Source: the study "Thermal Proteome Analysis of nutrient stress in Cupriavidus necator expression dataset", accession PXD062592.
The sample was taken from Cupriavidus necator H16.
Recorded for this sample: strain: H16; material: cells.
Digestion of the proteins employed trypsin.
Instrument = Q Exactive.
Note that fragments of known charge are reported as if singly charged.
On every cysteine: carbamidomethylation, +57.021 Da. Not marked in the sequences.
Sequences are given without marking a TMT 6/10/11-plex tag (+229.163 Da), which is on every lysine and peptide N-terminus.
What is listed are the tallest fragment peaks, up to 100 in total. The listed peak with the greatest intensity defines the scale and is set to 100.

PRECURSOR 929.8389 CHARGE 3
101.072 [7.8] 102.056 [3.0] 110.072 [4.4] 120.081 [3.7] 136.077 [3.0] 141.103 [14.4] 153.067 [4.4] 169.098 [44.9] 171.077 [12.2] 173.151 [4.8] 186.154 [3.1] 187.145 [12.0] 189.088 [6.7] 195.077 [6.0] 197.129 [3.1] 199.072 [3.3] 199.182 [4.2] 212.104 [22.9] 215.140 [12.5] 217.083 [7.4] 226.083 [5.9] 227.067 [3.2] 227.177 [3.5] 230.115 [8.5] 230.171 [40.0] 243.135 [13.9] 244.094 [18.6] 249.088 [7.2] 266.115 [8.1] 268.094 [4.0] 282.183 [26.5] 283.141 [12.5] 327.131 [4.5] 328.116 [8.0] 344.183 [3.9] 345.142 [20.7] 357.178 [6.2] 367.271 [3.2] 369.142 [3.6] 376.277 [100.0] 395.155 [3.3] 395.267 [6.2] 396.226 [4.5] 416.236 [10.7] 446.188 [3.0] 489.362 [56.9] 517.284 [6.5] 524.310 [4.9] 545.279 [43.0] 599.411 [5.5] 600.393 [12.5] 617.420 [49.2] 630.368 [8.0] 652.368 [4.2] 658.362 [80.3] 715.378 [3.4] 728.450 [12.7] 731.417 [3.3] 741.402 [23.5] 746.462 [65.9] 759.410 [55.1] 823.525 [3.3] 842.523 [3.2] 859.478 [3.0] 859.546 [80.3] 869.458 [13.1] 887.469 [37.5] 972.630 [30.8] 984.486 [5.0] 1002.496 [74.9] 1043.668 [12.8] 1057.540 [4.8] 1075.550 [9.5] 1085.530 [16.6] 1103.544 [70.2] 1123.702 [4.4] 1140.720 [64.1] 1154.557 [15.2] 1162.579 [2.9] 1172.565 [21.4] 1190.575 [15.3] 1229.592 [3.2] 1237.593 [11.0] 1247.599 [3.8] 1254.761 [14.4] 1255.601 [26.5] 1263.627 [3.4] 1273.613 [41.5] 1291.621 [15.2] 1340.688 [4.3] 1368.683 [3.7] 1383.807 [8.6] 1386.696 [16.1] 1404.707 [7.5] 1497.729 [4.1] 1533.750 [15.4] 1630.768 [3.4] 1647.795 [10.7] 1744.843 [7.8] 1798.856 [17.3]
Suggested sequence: GEEITQDTSTLENPAILEQLK
How sure: 0.99
Mods: only the fixed ones | Monoisotopic mass: 2786.4955 Da | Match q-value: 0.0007 | Order not shown by the fragments: G1-E2
Assigned peaks:
imm Q	101.072
imm E	102.056
internal-PA-28	141.103
internal-PA	169.098
internal-TS-18	171.077
internal-IT-28	187.145
internal-TS	189.088
internal-IT-18	197.129
internal-DT-18	199.072
internal-IL-28	199.182
internal-NP	212.104
internal-IT	215.140
internal-DT	217.083
internal-IL	227.177
internal-TQ	230.115
intact tag	230.171
internal-EI	243.135
internal-QD	244.094
internal-PAI	282.183
internal-NPA	283.141
internal-TQD-18	327.131
internal-EIT	344.183
internal-TQD	345.142
internal-LEN	357.178
y1	376.277
internal-PAIL	395.267
internal-NPAI	396.226
b2	416.236
internal-TQDT	446.188
y2	489.362
a3	517.284
internal-PAILE	524.310
b3	545.279
y3-18	599.411
y3-17	600.393
y3	617.420
a4	630.368
internal-PAILEQ	652.368
b4	658.362
y4-18	728.450
a5	731.417
b5-18	741.402
y4	746.462
b5	759.410
y5-17	842.523
a6	859.478
y5	859.546
b6-18	869.458
b6	887.469
y6	972.630
b7-18	984.486
b7	1002.496
y7	1043.668
a8	1075.550
b8-18	1085.530
b8	1103.544
y8-17	1123.702
y8	1140.720
a9	1162.579
b9-18	1172.565
b9	1190.575
y9	1254.761
a10	1263.627
b10-18	1273.613
b10	1291.621
y10	1383.807
b11-18	1386.696
b11	1404.707
b12	1533.750
b13-17	1630.768
b13	1647.795
b14	1744.843
b15-17	1798.856